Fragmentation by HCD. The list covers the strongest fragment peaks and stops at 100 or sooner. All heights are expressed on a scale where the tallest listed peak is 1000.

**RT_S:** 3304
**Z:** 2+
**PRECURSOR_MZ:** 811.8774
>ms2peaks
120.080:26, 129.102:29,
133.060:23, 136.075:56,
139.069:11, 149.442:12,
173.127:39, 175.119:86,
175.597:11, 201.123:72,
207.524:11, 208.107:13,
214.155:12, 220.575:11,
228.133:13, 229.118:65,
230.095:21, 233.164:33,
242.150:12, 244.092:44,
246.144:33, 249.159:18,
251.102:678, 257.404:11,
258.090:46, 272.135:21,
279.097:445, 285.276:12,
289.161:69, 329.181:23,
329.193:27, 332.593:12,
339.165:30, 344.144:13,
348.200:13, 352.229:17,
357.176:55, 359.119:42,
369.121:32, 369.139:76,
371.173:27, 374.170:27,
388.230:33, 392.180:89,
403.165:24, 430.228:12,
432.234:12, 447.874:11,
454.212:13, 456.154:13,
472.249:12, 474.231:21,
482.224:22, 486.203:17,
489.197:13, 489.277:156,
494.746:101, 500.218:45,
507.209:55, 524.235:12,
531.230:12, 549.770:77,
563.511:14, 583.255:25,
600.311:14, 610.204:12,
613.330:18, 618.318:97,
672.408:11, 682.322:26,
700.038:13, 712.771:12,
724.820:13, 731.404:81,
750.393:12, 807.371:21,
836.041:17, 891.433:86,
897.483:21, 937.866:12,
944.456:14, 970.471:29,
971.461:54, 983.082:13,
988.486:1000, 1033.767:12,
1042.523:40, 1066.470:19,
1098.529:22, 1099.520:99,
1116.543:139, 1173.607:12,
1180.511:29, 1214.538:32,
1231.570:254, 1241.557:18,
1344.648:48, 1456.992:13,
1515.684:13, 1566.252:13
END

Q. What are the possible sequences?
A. DYLDQPC[Carbamidomethyl]LETVNR
Probability: 99%
Next best: none close

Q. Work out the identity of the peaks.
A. 136.075 immonium Y; 173.127 int(TV-CO); 175.119 y1; 201.123 int(TV); 229.118 int(LD); 230.095 int(PC[Carbamidomethyl]-CO); 244.092 int(DQ); 251.102 a2; 258.090 int(PC[Carbamidomethyl]); 272.135 y2-NH3; 279.097 b2; 289.161 y2; 357.176 int(LDQ); 371.173 int(PC[Carbamidomethyl]L); 374.170 b3-H2O; 388.230 y3; 392.180 b3; 403.165 int(C[Carbamidomethyl]LE); 472.249 y4-NH3; 489.197 b4-H2O; 489.277 y4; 494.746 y8^2; 500.218 int(PC[Carbamidomethyl]LE); 507.209 b4; 549.770 y9-H2O^2; 600.311 y5-H2O; 618.318 y5; 731.404 y6; 891.433 y7; 970.471 y8-H2O; 971.461 y8-NH3; 988.486 y8; 1098.529 y9-H2O; 1099.520 y9-NH3; 1116.543 y9; 1214.538 y10-NH3; 1231.570 y10; 1344.648 y11